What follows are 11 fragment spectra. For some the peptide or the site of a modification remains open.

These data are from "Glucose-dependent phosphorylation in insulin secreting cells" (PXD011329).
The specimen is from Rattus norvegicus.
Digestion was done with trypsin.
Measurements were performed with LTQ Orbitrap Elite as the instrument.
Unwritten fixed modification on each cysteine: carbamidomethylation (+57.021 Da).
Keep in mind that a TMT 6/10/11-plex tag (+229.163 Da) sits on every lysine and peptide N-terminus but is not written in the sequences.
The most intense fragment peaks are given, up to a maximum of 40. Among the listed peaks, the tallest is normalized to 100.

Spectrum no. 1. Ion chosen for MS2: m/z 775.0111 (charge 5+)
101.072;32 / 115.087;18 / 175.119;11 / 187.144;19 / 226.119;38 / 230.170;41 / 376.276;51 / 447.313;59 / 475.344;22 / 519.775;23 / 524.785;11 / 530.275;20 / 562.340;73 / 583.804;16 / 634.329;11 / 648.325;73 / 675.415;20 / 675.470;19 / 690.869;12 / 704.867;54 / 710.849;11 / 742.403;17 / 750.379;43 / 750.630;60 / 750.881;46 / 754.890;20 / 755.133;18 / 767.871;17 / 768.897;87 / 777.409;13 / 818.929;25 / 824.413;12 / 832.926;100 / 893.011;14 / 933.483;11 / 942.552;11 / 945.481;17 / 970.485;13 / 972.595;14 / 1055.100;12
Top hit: DEPVRPDQELQQPQVQEKES(ph)PVTLDAK
Assignment confidence: 98%
Theoretical neutral mass: 3870.0021 Da | Intensity explained: 62% | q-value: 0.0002
Annotation:
101.07	immonium Q
226.12	int(QP)
230.17	whole tag
376.28	y1
447.31	y2
519.78	b7(2+)
562.34	y3
583.80	b8(2+)
648.33	b9(2+)
704.87	b10(2+)
768.90	b11(2+)
824.41	b12-NH3(2+)
832.93	b12(2+)
893.01	y12-H3PO4(2+)
933.48	y12-NH3(2+)
942.55	y13-H3PO4(2+)
945.48	b14(2+)
972.60	y7
1055.10	y15-H3PO4(2+)

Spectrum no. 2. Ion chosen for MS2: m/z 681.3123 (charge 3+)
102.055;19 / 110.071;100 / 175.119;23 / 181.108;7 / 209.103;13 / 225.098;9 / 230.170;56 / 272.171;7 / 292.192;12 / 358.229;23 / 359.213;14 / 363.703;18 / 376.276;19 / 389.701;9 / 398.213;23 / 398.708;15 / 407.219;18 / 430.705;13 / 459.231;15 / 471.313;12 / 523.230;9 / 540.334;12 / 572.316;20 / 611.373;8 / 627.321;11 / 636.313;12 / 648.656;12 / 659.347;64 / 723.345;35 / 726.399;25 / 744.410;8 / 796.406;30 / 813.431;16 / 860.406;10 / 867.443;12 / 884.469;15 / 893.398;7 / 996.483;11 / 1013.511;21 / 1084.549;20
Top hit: QLS(ph)ADSAEAHSLSM(ox)NR
Assignment confidence: 90%
Other possibilities: QLSADS(ph)AEAHSLSM(ox)NR (5%)
Localization is not certain.
Theoretical neutral mass: 2040.9139 Da | Intensity explained: 82%
Annotation (best match):
102.06	immonium E
110.07	immonium H
175.12	y1
181.11	int(AH-CO)
209.10	int(AH)
225.10	int(HS)
230.17	whole tag
358.23	b1
398.71	y7-CH4SO(2+)
430.71	y7(2+)
459.23	y4-CH4SO
471.31	b2
523.23	y4
540.33	b3-H3PO4
572.32	y5-CH4SO
611.37	b4-H3PO4
636.31	y5
648.66	prec-H3PO4(3+)
659.35	y6-CH4SO
723.35	y6
726.40	b5-H3PO4
796.41	y7-CH4SO
813.43	b6-H3PO4
860.41	y7
867.44	y8-CH4SO
884.47	b7-H3PO4
893.40	b6-H2O
996.48	y9-CH4SO
1013.51	b8-H3PO4
1084.55	b9-H3PO4

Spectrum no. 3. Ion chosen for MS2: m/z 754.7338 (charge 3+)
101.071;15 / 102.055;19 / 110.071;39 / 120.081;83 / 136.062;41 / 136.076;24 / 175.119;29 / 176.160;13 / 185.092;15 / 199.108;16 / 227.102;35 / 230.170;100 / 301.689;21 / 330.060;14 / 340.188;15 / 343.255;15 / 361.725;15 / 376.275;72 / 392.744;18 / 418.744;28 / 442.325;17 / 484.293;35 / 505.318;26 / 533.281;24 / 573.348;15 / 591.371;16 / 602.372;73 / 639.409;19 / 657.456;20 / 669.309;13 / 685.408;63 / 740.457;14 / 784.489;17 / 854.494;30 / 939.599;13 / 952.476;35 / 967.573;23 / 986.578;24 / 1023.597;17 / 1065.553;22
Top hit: VIS(ph)QTNLITTVT(ph)PEK
Assignment confidence: 70%
Other possibilities: VISQT(ph)NLITTVT(ph)PEK (30%)
Localization is not certain.
Annotation (best match):
101.07	immonium Q
102.06	immonium E
199.11	int(PE-CO)
227.10	int(PE)
230.17	whole tag
301.69	y3(2+)
376.28	y1
392.74	y5-H3PO4(2+)
442.33	b2
505.32	y2
602.37	y3
639.41	b4-H3PO4
685.41	y4-H3PO4
740.46	b5-H3PO4
854.49	b6-H3PO4
952.48	b6
967.57	b7-H3PO4
986.58	y7-H3PO4
1065.55	b7

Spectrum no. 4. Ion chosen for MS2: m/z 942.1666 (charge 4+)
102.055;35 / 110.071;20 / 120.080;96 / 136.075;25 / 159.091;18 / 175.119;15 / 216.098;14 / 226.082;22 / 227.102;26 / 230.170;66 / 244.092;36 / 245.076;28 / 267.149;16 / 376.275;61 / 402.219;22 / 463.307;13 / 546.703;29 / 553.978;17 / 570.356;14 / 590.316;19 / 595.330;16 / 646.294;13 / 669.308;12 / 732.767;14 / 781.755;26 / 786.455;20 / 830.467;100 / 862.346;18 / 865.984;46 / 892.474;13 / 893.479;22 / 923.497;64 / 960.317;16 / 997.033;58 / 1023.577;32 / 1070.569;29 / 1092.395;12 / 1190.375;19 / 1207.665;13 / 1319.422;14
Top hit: GDM(ox)S(ph)DEDDENEFFDAPEIITM(ox)PENLGHK
Assignment confidence: 90%
Theoretical neutral mass: 3764.6153 Da | Intensity explained: 38% | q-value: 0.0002
Annotation:
102.06	immonium E
110.07	immonium H
120.08	immonium F
230.17	whole tag
376.28	y1
402.22	b2
570.36	y3
862.35	b6-H3PO4
960.32	b6
1023.58	y7
1092.40	b8-H3PO4
1190.38	b8
1207.67	y9-CH4SO
1319.42	b9

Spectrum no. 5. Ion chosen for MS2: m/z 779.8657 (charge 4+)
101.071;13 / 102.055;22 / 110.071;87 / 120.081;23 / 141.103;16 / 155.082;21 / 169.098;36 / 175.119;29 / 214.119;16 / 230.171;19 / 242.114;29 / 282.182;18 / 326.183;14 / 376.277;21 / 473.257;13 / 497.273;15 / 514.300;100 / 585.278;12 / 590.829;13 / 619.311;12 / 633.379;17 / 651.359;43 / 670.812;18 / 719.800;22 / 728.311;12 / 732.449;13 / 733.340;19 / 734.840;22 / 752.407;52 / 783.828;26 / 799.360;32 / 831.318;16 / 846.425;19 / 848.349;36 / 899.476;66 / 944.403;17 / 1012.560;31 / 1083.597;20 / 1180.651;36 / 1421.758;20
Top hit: S(ph)SSMELHGEGNQEPGSPALFTHPLER
Assignment confidence: 50%
Other possibilities: SS(ph)SMELHGEGNQEPGSPALFTHPLER (25%); SSS(ph)MELHGEGNQEPGSPALFTHPLER (25%)
Localization is not certain.
Annotation (best match):
101.07	immonium Q
102.06	immonium E
110.07	immonium H
120.08	immonium F
141.10	int(PA-CO)
155.08	int(PG)
169.10	int(PA)
175.12	y1
230.17	whole tag
242.11	int(PGS)
282.18	int(PAL)
326.18	y5(2+)
473.26	b3-H3PO4
497.27	y4-NH3
514.30	y4
585.28	b9-H3PO4(2+)
590.83	y10(2+)
651.36	y5
670.81	b11-H3PO4(2+)
719.80	b11(2+)
733.34	b5-H3PO4
734.84	b12-H3PO4(2+)
752.41	y6
783.83	b12(2+)
799.36	b13-H3PO4(2+)
831.32	b5
846.43	b6-H3PO4
848.35	b13(2+)
899.48	y7
944.40	b6
1012.56	y8
1083.60	y9
1180.65	y10
1421.76	y13

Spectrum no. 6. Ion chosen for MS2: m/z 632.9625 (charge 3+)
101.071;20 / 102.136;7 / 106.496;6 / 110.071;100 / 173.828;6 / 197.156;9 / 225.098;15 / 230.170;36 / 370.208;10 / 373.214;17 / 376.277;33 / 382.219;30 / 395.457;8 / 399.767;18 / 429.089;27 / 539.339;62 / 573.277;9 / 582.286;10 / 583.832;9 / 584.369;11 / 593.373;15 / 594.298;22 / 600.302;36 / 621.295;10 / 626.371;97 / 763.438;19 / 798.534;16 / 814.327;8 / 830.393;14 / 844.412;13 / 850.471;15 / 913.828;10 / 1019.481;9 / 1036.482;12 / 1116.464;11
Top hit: S(ph)SSSSSQSSHSYK
Assignment confidence: 20%
Other possibilities: SS(ph)SSSSQSSHSYK (20%); SSS(ph)SSSQSSHSYK (15%); SSSS(ph)SSQSSHSYK (15%); another sequence or form (30%)
Localization is not certain.
Annotation (best match):
101.07	immonium Q
110.07	immonium H
225.10	int(SH)
230.17	whole tag
373.21	y4-H2O(2+)
376.28	y1
382.22	y4(2+)
539.34	y2
600.30	prec-H3PO4(3+)
626.37	y3
763.44	y4
814.33	b6-H2O
850.47	y5
1036.48	b9-H3PO4

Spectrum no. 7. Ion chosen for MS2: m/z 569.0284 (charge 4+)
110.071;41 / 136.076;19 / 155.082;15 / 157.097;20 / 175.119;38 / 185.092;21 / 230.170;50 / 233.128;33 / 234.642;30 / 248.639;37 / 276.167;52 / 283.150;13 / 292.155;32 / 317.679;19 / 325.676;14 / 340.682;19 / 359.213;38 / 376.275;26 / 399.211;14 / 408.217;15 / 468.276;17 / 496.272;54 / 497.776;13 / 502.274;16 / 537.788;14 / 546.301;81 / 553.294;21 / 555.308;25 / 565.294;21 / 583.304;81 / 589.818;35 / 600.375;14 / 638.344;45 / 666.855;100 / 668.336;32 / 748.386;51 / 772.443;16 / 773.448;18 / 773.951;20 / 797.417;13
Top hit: EHSPYGPSPLGRPPS(ph)ETR
Assignment confidence: 95%
Theoretical neutral mass: 2272.0841 Da | Intensity explained: 77%
Annotation:
110.07	immonium H
136.08	immonium Y
155.08	int(GP)
157.10	int(SP-CO)
175.12	y1
185.09	int(SP)
230.17	whole tag
248.64	b2(2+)
276.17	y2
283.15	b3-H2O(2+)
292.16	b3(2+)
340.68	b4(2+)
359.21	b1
468.28	a2
496.27	b2
497.78	y9-H3PO4(2+)
546.30	y10-H3PO4(2+)
555.31	a3
565.29	b3-H2O
583.30	b3
589.82	y11-H3PO4(2+)
638.34	y12-H3PO4(2+)
666.86	y13-H3PO4(2+)
668.34	y6-H3PO4
748.39	y14-H3PO4(2+)

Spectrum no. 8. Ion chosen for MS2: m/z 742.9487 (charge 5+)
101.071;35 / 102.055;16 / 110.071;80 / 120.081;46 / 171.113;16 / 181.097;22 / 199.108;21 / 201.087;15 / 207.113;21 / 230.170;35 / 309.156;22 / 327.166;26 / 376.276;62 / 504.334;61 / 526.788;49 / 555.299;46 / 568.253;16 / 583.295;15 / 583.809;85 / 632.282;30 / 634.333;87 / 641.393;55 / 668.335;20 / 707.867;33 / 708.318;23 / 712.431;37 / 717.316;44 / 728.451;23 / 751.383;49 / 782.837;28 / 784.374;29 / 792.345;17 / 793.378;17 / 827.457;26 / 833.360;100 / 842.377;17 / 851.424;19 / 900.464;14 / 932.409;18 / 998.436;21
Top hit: T(ph)NSDSALHQSTMTPTQAESFTGGPQDAHQK
Assignment confidence: 40%
Other possibilities: TNS(ph)DSALHQSTMTPTQAESFTGGPQDAHQK (30%); TNSDS(ph)ALHQSTMTPTQAESFTGGPQDAHQK (25%)
Localization is not certain.
Annotation (best match):
101.07	immonium Q
102.06	immonium E
110.07	immonium H
120.08	immonium F
171.11	int(TP-CO)
181.10	int(TP-H2O)
199.11	int(TP)
201.09	int(AE)
230.17	whole tag
309.16	int(PTQ-H2O)
327.17	int(PTQ)
376.28	y1
504.33	y2
526.79	y7(2+)
555.30	y8(2+)
568.25	b8(2+)
583.30	b9-H3PO4(2+)
583.81	y9(2+)
632.28	b9(2+)
634.33	y10(2+)
641.39	y3
707.87	y11(2+)
712.43	y4
717.32	b11-H2O(2+)
751.38	y12(2+)
782.84	b12-H2O(2+)
793.38	b13-H3PO4(2+)
827.46	y5
833.36	b13-H2O(2+)
851.42	y14(2+)
900.46	b7-H3PO4
932.41	b15-H2O(2+)
998.44	b7

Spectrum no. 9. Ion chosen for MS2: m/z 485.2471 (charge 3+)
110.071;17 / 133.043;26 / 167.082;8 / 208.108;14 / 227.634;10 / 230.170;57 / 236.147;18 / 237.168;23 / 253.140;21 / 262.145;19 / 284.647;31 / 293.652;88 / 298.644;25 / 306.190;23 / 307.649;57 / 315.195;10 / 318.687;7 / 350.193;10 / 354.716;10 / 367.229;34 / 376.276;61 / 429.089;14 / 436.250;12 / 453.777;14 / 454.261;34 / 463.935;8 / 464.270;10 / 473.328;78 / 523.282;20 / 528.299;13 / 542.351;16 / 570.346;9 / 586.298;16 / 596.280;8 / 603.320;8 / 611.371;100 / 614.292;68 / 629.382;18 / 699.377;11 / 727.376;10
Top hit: HSCLSS(ph)PK
Assignment confidence: 95%
Theoretical neutral mass: 1452.7202 Da | Intensity explained: 57% | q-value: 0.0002
Annotation:
110.07	immonium H
133.04	immonium C(cam)
227.63	b2(2+)
230.17	whole tag
237.17	y2(2+)
298.64	b3-H2O(2+)
307.65	b3(2+)
315.20	y4-H3PO4(2+)
367.23	b1
376.28	y1
436.25	b2-H2O
454.26	b2
473.33	y2
542.35	y3-H3PO4
586.30	a3
596.28	b3-H2O
614.29	b3
629.38	y4-H3PO4
699.38	a4
727.38	b4

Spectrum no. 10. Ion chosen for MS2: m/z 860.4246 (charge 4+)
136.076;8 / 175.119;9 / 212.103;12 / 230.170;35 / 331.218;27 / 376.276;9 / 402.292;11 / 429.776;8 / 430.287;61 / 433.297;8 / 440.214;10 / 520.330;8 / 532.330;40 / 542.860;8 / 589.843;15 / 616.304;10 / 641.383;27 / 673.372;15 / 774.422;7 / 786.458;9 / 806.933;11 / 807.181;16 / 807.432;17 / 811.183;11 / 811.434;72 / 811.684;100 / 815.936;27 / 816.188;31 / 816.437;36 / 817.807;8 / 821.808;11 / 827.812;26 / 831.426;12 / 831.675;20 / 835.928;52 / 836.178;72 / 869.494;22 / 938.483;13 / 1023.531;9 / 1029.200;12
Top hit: TVPNIDAGS(ph)IIS(ph)DTERSDDGKESGK
Assignment confidence: 30%
Other possibilities: TVPNIDAGS(ph)IISDTERS(ph)DDGKESGK (25%); TVPNIDAGSIIS(ph)DTERS(ph)DDGKESGK (10%); TVPNIDAGS(ph)IISDT(ph)ERSDDGKESGK (10%); another sequence or form (25%)
Localization is not certain.
Annotation (best match):
230.17	whole tag
331.22	b1
376.28	y1
402.29	a2
430.29	b2
433.30	y2
440.21	int(PNID)
520.33	y3
532.33	y6(2+)
589.84	y7(2+)
641.38	b4
835.93	prec-H3PO4(4+)
836.18	prec-H3PO4(4+) M+1
869.49	b6

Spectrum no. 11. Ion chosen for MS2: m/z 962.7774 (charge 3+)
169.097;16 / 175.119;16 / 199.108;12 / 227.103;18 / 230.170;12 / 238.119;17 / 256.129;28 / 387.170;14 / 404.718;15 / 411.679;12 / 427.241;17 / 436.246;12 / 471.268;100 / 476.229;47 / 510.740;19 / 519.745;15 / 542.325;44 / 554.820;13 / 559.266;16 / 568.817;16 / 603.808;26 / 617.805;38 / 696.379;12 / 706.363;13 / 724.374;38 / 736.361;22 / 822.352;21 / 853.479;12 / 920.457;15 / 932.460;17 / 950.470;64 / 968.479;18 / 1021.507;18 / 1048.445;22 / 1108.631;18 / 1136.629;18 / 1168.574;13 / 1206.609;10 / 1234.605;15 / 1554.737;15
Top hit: SRS(ph)PVDSPVPASMFAPEPSS(ph)PGAAR
Assignment confidence: 75%
Other possibilities: S(ph)RSPVDSPVPASMFAPEPSS(ph)PGAAR (15%); SRS(ph)PVDSPVPASMFAPEPS(ph)SPGAAR (5%)
Localization is not certain.
Annotation (best match):
169.10	int(PA)
175.12	y1
199.11	int(PE-CO)
227.10	int(PE)
230.17	whole tag
238.12	int(PAS-H2O)
256.13	int(PAS)
387.17	int(PASM)
411.68	y8(2+)
427.24	b6-H3PO4(2+)
471.27	y5
476.23	b6(2+)
510.74	b7-H2O(2+)
519.75	b7(2+)
542.33	b3-H3PO4
559.27	b8-H2O(2+)
568.82	b9-H3PO4(2+)
617.81	b9(2+)
696.38	b12-H3PO4(2+)
724.37	y8-H3PO4
736.36	b12-H2O(2+)
822.35	y8
853.48	b6-H3PO4
950.47	y10-H3PO4
1021.51	y11-H3PO4
1048.45	y10
1136.63	b9-H3PO4
1168.57	y12-H3PO4
1206.61	a9
1234.61	b9
1554.74	y16-H3PO4